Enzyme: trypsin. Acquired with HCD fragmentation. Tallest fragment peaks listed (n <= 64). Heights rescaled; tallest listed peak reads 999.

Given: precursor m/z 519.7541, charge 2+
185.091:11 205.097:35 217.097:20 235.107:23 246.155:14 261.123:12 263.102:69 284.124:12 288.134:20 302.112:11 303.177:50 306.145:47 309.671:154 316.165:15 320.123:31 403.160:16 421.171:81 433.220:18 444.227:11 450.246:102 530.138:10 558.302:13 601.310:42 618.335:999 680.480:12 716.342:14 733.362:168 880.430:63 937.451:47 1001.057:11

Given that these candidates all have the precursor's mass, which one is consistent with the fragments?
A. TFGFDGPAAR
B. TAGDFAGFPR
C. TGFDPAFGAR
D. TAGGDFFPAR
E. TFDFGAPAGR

Option C. Matched b and y ions: 4 for A, 1 for B, 10 for C, 2 for D and 2 for E.

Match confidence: 99%
Peaks accounted for:
205.097,int. GF
235.107,int. FD-CO
246.155,y2
263.102,int. FD
284.124,int. DPA
288.134,b3-H2O
303.177,y3
306.145,b3
309.671,y6^2+
316.165,int. PAF
320.123,int. GFD
403.160,b4-H2O
421.171,b4
433.220,y4-NH3
444.227,int. PAFGA
450.246,y4
601.310,y6-NH3
618.335,y6
716.342,y7-NH3
733.362,y7
880.430,y8
937.451,y9